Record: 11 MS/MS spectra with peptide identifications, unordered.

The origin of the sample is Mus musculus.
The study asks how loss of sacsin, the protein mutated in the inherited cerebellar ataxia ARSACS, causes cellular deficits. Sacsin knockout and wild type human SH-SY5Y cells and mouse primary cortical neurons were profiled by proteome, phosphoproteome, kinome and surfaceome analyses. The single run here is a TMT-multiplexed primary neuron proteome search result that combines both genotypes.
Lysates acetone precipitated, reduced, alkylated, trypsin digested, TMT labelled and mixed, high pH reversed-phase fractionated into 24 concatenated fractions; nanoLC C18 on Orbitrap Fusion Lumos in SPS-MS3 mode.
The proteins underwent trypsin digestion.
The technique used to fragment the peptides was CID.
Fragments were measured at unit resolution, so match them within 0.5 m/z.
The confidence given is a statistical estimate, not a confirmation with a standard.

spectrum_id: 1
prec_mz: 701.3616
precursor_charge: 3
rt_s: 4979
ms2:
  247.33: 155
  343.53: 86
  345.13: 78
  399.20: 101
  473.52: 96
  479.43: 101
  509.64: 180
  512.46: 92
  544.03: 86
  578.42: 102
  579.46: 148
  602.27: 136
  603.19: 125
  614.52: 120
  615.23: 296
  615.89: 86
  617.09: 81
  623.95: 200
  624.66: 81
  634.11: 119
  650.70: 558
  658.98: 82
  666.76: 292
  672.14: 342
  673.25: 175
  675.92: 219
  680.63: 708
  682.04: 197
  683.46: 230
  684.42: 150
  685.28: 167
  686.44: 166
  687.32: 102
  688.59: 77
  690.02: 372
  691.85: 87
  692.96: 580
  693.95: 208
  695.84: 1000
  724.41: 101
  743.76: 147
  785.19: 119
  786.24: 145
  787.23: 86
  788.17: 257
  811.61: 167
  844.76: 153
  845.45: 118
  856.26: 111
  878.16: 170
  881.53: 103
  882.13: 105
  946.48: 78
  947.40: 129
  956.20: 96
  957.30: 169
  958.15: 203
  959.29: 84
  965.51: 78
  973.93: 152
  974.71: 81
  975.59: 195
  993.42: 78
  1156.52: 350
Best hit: [+229.1629]-VC[+57.0215]ITQDAQTALC[+57.0215]ISHR (firm, 99%)
Theoretical neutral mass: 2101.0611 Da | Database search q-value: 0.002 | From protein: Testican-3 (Spock3, Q8BKV0)
Interpreted peaks: y3 at 399.20; y8^2 at 479.43; b3 at 602.27; b9^2 at 623.95; y5 at 672.14; y5 M+1 at 673.25; b4-18 at 685.28; y6 at 785.19; y7 at 856.26; b6 at 946.48; y8 at 957.30; y10 at 1156.52

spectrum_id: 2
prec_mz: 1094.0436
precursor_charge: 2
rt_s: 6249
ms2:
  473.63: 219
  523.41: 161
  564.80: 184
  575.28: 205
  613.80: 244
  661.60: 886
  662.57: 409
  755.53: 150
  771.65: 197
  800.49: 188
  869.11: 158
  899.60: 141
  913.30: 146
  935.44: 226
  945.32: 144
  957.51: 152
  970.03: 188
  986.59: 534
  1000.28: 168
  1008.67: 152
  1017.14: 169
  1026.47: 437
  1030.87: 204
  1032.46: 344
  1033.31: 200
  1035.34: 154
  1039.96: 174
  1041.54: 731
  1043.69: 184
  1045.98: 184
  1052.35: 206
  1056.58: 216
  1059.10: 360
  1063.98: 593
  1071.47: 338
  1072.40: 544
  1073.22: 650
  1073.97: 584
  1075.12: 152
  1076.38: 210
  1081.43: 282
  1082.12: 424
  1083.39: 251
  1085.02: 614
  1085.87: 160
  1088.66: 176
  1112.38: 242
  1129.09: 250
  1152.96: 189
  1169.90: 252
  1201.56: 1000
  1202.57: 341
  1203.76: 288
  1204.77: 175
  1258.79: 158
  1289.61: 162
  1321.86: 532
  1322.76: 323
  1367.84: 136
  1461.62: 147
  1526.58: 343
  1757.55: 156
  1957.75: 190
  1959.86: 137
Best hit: [+229.1629]-TEDSSAHMLPLDSQGASLV (firm, 99%)
Theoretical neutral mass: 2186.0728 Da | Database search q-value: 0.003 | From protein: Protein phosphatase 1 regulatory subunit 1A (Ppp1r1a, Q9ERT9)
Interpreted peaks: b3 at 575.28; y7 at 661.60; y7 M+1 at 662.57; b7 at 957.51; y10 at 986.59; precursor-18^2 at 1085.02; b8 at 1088.66; b9 at 1201.56; b9 M+1 at 1202.57; y13 at 1367.84

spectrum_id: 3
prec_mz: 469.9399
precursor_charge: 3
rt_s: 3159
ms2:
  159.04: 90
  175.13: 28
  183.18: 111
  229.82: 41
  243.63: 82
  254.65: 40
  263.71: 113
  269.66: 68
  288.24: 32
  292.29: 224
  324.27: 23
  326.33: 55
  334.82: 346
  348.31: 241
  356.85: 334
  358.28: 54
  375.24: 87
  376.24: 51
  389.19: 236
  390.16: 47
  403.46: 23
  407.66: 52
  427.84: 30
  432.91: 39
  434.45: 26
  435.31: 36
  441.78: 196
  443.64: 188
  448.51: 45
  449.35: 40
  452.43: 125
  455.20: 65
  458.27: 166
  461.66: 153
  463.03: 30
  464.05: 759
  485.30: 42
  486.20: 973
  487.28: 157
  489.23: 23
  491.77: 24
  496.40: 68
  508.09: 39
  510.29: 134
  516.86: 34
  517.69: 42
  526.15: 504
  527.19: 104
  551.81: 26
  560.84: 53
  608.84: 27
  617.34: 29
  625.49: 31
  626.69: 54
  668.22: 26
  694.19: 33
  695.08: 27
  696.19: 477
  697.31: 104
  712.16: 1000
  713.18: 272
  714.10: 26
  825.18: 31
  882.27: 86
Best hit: [+229.1629]-QQPIWHTLR (firm, 99%)
Theoretical neutral mass: 1406.7986 Da | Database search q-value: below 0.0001
Interpreted peaks: imm. W at 159.04; y1 at 175.13; b2^2 at 243.63; y4^2 at 263.71; b3^2 at 292.29; y5^2 at 356.85; y3 at 389.19; y3 M+1 at 390.16; b5^2 at 441.78; a2 at 458.27; y7^2 at 461.66; precursor-18^3 at 464.05; b2 at 486.20; b2 M+1 at 487.28; b6^2 at 510.29; y4 at 526.15; y4 M+1 at 527.19; b7^2 at 560.84; b8^2 at 617.34; b4 at 696.19; b4 M+1 at 697.31; y5 at 712.16; y5 M+1 at 713.18; y6 at 825.18; b5 at 882.27

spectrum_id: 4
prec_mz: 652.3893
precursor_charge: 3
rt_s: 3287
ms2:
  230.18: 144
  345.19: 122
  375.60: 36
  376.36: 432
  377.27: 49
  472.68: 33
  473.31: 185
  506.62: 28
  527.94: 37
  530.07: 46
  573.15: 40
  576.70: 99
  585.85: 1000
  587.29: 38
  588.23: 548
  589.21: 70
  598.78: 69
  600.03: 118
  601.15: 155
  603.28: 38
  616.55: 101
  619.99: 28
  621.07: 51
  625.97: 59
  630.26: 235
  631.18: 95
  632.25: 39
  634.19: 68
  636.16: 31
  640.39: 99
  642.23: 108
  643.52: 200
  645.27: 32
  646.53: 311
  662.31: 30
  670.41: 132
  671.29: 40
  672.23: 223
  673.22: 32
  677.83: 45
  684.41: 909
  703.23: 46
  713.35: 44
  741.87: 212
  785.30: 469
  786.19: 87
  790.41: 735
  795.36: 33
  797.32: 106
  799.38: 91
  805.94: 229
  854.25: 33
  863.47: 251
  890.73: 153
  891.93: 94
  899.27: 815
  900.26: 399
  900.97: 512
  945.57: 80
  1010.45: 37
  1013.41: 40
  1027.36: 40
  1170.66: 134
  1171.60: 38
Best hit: [+229.1629]-DQGAALPQK[+229.1629]PDK[+229.1629] (firm, 99%)
Theoretical neutral mass: 1954.1456 Da | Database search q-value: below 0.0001 | From protein: non-specific serine/threonine protein kinase (Araf, E9Q0P8)
Interpreted peaks: b1 at 345.19; y1 at 376.36; y1 M+1 at 377.27; b3 at 530.07; y6^2 at 585.85; y3 at 588.23; y3 M+1 at 589.21; b4 at 601.15; y7^2 at 642.23; precursor-18^3 at 646.53; b5 at 672.23; b5 M+1 at 673.22; y8^2 at 677.83; b9^2 at 684.41; y9^2 at 713.35; y10^2 at 741.87; b6 at 785.30; b6 M+1 at 786.19; b11^2 at 790.41; y11^2 at 805.94; y4 at 945.57; b8 at 1010.45; y6 at 1170.66; y6 M+1 at 1171.60

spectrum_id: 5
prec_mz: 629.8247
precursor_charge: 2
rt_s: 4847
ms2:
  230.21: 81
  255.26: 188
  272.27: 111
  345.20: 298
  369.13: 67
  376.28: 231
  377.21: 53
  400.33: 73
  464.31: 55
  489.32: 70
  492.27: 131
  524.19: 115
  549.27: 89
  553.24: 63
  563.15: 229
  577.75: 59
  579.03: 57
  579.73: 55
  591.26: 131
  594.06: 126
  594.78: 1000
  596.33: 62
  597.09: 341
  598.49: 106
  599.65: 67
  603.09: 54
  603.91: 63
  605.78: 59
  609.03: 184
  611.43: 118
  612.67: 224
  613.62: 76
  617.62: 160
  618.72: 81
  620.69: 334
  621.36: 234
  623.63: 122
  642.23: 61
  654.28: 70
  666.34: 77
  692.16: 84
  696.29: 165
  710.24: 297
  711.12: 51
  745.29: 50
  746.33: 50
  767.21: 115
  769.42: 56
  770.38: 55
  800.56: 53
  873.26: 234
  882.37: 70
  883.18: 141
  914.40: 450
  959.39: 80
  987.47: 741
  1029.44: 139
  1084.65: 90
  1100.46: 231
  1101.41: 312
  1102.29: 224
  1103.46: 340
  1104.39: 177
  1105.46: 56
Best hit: [+229.1629]-DFAFYNPR (firm, 99%)
Theoretical neutral mass: 1257.6345 Da | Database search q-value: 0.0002 | From protein: Rho GTPase-activating protein 32 (Arhgap32, Q811P8)
Interpreted peaks: y2 at 272.27; b1 at 345.20; y3-17 at 369.13; a2 at 464.31; b2 at 492.27; y4 at 549.27; b3 at 563.15; precursor-18^2 at 620.69; y5 at 696.29; b4 at 710.24; b4 M+1 at 711.12; y6 at 767.21; b5 at 873.26; y7 at 914.40; a6 at 959.39; b6 at 987.47

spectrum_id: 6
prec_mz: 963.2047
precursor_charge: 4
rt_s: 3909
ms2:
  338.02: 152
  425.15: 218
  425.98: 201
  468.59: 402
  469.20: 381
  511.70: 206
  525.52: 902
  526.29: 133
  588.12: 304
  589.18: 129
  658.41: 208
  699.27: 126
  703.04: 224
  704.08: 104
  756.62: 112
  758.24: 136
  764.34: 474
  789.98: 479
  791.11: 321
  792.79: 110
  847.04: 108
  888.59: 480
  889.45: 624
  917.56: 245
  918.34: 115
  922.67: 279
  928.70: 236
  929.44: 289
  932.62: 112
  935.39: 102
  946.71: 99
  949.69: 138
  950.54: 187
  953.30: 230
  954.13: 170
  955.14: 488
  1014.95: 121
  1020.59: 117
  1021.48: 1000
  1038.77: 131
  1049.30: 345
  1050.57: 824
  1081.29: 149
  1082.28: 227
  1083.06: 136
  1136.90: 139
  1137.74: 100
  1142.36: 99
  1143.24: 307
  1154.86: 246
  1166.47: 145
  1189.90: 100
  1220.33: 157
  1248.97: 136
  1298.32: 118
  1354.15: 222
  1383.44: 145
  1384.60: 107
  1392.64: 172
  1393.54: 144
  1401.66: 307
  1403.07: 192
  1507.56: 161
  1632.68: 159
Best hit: [+229.1629]-HQVVQDLPPANTFVGTGDTTSTGSEQYSDYSYR (good, 90%)
Theoretical neutral mass: 3848.7968 Da | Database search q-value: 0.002 | From protein: Protocadherin 1 (Pcdh1, F7BJK1)
Interpreted peaks: y2 at 338.02; y3 at 425.15; b6^2 at 468.59; b7^2 at 525.52; y4 at 588.12; y4 M+1 at 589.18; y5 at 703.04; y5 M+1 at 704.08; y6 at 789.98; b14^2 at 888.59; y17-18^2 at 949.69; y7 at 953.30; y7 M+1 at 954.13; b7 at 1049.30; y8 at 1081.29; b20^2 at 1154.86; b22^2 at 1248.97; y11 at 1354.15

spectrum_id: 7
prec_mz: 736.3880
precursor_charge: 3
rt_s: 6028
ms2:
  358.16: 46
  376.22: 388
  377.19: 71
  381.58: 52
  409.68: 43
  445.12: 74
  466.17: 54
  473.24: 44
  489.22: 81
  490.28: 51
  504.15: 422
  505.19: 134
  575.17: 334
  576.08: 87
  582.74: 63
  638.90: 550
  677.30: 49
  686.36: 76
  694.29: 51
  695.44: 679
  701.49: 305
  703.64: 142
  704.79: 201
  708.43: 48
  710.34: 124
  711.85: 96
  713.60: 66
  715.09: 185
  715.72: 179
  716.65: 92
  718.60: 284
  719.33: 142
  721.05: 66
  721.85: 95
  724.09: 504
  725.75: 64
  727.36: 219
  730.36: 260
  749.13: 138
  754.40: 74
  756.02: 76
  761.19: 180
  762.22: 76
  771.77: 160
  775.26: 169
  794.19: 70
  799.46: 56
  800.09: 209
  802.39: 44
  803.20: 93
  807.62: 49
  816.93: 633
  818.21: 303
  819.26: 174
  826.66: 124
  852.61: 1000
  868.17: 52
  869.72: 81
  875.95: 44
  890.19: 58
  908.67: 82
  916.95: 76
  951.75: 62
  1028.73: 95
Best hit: [+229.1629]-QSPSTC[+57.0215]SEGLLGWAQK[+229.1629] (firm, 99%)
Theoretical neutral mass: 2206.1458 Da | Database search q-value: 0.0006 | From protein: 182 kDa tankyrase-1-binding protein (Tnks1bp1, P58871)
Interpreted peaks: y1 at 376.22; y1 M+1 at 377.19; y5^2 at 409.68; b2 at 445.12; y6^2 at 466.17; b7^2 at 489.22; y2 at 504.15; y2 M+1 at 505.19; y3 at 575.17; y3 M+1 at 576.08; b10^2 at 638.90; b11^2 at 695.44; b12^2 at 724.09; y4 at 761.19; y4 M+1 at 762.22; b13^2 at 816.93; y5 at 818.21; y5 M+1 at 819.26; b14^2 at 852.61; b6 at 890.19

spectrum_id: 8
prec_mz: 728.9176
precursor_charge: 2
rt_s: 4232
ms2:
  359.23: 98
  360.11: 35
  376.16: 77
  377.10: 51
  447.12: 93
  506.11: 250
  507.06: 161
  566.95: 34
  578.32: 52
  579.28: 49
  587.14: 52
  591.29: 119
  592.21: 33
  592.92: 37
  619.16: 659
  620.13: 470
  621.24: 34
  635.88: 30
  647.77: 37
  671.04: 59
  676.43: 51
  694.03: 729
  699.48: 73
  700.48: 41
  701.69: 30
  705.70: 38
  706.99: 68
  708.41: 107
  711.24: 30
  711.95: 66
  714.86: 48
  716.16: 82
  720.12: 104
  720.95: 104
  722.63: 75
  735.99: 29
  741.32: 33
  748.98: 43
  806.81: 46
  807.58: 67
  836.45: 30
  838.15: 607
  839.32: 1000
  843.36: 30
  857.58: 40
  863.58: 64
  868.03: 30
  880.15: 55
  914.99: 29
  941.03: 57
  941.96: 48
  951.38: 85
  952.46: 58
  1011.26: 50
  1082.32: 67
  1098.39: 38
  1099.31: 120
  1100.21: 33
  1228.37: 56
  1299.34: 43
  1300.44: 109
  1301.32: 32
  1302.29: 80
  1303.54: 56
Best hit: [+229.1629]-EFIPYMAK[+229.1629] (firm, 99%)
Theoretical neutral mass: 1455.8202 Da | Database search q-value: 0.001 | From protein: UDP-glucose:glycoprotein glucosyltransferase 1 (Uggt1, Q6P5E4)
Interpreted peaks: b1 or y1-17 at 359.23; y1 at 376.16; y2 at 447.12; b2 at 506.11; y3 at 578.32; a3 at 591.29; b3 at 619.16; b4 at 716.16; y4 at 741.32; y5 at 838.15; y6 at 951.38; y6 M+1 at 952.46; y7 at 1098.39

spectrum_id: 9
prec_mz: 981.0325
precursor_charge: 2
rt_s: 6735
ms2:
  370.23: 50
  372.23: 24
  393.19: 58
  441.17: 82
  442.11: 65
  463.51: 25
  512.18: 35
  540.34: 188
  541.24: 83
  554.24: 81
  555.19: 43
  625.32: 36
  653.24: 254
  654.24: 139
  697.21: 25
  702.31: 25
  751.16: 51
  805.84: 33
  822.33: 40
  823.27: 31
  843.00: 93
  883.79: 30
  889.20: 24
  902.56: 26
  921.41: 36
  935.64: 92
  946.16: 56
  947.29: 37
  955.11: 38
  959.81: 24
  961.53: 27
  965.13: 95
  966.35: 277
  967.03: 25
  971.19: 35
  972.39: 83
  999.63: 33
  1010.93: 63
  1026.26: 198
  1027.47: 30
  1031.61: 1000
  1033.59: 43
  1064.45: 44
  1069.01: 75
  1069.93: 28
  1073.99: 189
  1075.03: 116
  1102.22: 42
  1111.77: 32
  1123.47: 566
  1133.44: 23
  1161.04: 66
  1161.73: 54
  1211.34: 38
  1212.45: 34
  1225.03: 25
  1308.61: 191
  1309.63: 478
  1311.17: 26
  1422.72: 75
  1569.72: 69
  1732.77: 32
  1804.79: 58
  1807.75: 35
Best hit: [+229.1629]-YFLPFELAC[+57.0215]QSK[+229.1629] (firm, 99%)
Theoretical neutral mass: 1960.0534 Da | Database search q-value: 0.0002
Interpreted peaks: b1 at 393.19; a2 at 512.18; b2 at 540.34; b2 M+1 at 541.24; a3 at 625.32; b3 at 653.24; b3 M+1 at 654.24; y4 at 751.16; y5 at 822.33; y6 at 935.64; b6 at 1026.26; y7 at 1064.45; y9 at 1308.61

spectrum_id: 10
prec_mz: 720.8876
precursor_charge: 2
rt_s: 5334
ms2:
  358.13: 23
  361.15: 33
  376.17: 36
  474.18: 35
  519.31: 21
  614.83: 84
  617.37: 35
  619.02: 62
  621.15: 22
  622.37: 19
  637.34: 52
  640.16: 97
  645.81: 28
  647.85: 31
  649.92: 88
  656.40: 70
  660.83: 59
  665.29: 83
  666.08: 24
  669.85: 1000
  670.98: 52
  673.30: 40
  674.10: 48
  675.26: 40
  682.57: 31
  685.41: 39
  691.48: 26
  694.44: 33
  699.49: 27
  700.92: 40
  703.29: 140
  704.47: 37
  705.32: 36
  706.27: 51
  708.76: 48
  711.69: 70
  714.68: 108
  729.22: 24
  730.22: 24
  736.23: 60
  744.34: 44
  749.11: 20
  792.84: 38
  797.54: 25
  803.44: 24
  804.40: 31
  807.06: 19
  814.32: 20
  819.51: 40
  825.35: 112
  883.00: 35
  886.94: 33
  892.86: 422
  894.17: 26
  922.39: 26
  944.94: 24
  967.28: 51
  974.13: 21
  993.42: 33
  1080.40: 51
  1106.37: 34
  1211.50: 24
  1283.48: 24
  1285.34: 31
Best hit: [+229.1629]-MLYVWALC[+57.0215]R (good, 90%)
Theoretical neutral mass: 1439.7620 Da | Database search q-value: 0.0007 | From protein: Mitochondrial import inner membrane translocase subunit TIM44 (Timm44, O35857)
Interpreted peaks: b1 at 361.15; b2 at 474.18; b3 at 637.34; b4 at 736.23; y6 at 804.40; b5 at 922.39; y7 at 967.28; b6 at 993.42; y8 at 1080.40; b7 at 1106.37

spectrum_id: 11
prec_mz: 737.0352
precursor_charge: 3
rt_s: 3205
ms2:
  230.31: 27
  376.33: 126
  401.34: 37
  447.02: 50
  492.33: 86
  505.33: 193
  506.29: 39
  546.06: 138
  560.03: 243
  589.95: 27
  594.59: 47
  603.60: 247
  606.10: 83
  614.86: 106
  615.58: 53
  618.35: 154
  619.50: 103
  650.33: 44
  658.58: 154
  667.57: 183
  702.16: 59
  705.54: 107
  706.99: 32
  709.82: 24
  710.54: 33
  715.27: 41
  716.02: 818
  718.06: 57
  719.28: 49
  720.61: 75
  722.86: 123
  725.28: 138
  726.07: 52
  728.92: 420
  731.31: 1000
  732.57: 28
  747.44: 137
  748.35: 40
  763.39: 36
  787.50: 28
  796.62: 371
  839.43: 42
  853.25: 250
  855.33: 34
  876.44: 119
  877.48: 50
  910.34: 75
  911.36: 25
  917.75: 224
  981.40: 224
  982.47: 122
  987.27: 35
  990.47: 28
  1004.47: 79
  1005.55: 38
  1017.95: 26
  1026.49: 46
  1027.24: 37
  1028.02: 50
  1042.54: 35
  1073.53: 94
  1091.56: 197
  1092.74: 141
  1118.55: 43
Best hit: [+229.1629]-GTNC[+57.0215]TFAHSQEELEK[+229.1629] (firm, 99%)
Theoretical neutral mass: 2208.0887 Da | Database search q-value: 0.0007 | From protein: Roquin-2 (Rc3h2, P0C090)
Interpreted peaks: y1 at 376.33; y2 at 505.33; y2 M+1 at 506.29; b8^2 at 560.03; b9^2 at 603.60; y8^2 at 614.86; y3 at 618.35; y9^2 at 650.33; b10^2 at 667.57; b11-18^2 at 722.86; precursor-18^3 at 731.31; y4 at 747.44; y4 M+1 at 748.35; b5 at 763.39; b12^2 at 796.62; b13^2 at 853.25; y5 at 876.44; y5 M+1 at 877.48; b6 at 910.34; b14^2 at 917.75; b7 at 981.40; b7 M+1 at 982.47; y6 at 1004.47; y6 M+1 at 1005.55; y7-18 at 1073.53; y7 at 1091.56; y7 M+1 at 1092.74; b8 at 1118.55